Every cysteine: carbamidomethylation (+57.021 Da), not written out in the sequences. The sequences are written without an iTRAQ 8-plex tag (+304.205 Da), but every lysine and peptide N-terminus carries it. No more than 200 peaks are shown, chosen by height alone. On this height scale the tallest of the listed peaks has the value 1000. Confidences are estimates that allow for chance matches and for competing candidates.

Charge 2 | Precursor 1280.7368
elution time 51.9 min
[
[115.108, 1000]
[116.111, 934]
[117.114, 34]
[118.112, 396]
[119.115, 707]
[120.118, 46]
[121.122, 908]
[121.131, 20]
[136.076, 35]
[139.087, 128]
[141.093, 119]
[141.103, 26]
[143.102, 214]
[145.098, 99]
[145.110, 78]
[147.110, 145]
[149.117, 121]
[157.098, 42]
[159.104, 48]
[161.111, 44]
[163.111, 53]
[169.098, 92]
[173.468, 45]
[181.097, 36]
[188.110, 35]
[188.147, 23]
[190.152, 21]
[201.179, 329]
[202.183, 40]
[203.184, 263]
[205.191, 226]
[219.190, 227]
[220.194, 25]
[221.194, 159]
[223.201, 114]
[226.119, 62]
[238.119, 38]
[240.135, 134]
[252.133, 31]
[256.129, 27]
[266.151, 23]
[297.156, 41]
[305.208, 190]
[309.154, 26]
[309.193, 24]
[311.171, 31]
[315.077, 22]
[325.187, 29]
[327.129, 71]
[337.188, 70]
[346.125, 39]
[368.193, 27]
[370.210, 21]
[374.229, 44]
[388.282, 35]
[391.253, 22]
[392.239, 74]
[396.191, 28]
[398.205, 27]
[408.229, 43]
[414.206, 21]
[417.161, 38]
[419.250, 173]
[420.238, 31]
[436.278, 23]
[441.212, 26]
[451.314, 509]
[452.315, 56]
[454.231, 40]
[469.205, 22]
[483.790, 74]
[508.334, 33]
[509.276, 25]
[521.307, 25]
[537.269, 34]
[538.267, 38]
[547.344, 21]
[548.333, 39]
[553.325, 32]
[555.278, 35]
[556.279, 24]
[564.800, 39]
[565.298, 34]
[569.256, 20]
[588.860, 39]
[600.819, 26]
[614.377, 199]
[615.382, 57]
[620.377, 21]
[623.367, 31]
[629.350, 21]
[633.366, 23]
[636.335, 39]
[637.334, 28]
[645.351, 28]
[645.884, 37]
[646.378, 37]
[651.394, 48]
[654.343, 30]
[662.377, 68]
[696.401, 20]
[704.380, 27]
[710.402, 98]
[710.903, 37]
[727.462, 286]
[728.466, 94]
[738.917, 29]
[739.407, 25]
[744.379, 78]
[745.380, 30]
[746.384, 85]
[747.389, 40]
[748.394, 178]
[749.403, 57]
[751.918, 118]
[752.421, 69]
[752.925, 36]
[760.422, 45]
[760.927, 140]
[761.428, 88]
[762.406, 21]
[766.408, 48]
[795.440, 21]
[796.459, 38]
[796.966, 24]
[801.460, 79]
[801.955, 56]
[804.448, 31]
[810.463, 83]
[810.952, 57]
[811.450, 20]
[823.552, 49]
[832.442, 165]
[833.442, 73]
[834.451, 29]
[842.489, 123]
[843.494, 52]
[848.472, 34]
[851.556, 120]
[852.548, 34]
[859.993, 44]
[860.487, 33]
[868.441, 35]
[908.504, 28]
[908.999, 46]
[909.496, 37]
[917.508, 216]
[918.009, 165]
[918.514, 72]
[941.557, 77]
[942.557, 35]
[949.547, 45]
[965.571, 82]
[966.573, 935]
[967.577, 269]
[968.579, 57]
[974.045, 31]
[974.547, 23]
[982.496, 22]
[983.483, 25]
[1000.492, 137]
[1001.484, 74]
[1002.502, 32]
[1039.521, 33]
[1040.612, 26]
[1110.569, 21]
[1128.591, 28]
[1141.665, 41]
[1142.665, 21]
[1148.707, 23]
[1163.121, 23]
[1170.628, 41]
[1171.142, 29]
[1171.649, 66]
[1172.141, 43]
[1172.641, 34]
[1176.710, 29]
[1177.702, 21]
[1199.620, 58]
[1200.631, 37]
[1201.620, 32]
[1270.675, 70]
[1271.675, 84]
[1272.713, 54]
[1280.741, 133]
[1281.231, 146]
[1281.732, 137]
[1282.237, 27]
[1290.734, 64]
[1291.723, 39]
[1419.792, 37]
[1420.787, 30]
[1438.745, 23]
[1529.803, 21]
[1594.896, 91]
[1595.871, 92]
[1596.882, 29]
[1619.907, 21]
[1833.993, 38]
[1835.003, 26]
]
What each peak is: 451.31 is y1 +K; 614.38 is y2 +Y; 727.46 is y3 +L; 842.49 is y4 +D; 941.56 is y5 +V; 1040.61 is y6 +V; 1141.67 is y7 +T; 1594.90 is y11; 419.25 is b1 +N; 851.56 is b2 +K; 966.57 is b3 +D; 1176.71 is b5 +PL; 1290.73 is b6 +N; 1419.79 is b7 +E; 710.40 is b7^2+; 760.93 is b8^2+ +T; 1619.91 is b9 +V; 810.46 is b9^2+; 859.99 is b10^2+ +V; 1833.99 is b11 +D; 917.51 is b11^2+; 974.05 is b12^2+ +L; 949.55 is b3-17; 751.92 is b8-18^2+; 801.46 is b9-18^2+; 908.50 is b11-18^2+; 909.00 is b11-17^2+; 391.25 is a1; 823.55 is a2; 1280.74 is parent^2+; 325.19 is int PLN; 555.28 is int PLNET; 654.34 is int PLNETV; 136.08 is imm Y; 115.11 is tag reporter; 116.11 is tag reporter; 117.11 is tag reporter; 118.11 is tag reporter; 119.12 is tag reporter; 120.12 is tag reporter; 121.12 is tag reporter; 452.32 is y1 isotope; 556.28 is int PLNET isotope; 615.38 is y2 isotope; 710.90 is b7^2+ isotope; 728.47 is y3 isotope; 752.42 is b8-18^2+ isotope; 752.93 is b8-18^2+ 2nd isotope; 761.43 is b8^2+ isotope; 801.96 is b9-18^2+ isotope; 843.49 is y4 isotope; 860.49 is b10^2+ isotope; 909.50 is b11-17^2+ isotope; 918.01 is b11^2+ isotope; 918.51 is b11^2+ 2nd isotope; 942.56 is y5 isotope; 967.58 is b3 isotope; 968.58 is b3 2nd isotope; 974.55 is b12^2+ isotope; 1142.67 is y7 isotope; 1420.79 is b7 isotope; 1835.00 is b11 isotope
Plausible peptides:
#1 NKDPLNETVVDLYK	99%
Modified residues: only the fixed ones; Chemical formula: C94[13C]21H190N27[15N]3O34; Mass error: -3.4 ppm; Intensity explained: 55%; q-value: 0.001; Measured neutral mass: 2559.459 Da

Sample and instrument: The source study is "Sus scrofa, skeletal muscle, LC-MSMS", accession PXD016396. The sample was sourced from Sus scrofa domesticus. Sample details: run type: fraction series; strain: Duroc x Landrace x Large White crossbred; material: longissimus dorsi skeletal muscle; multiplexed diets: control (1.31% lysine), lysine deficiency (0.83% lysine), lysine rescue, pooled reference; fraction: 12. Cleavage enzyme: trypsin. The peptide ions were fragmented by HCD; the mass spectrometer was Orbitrap Fusion.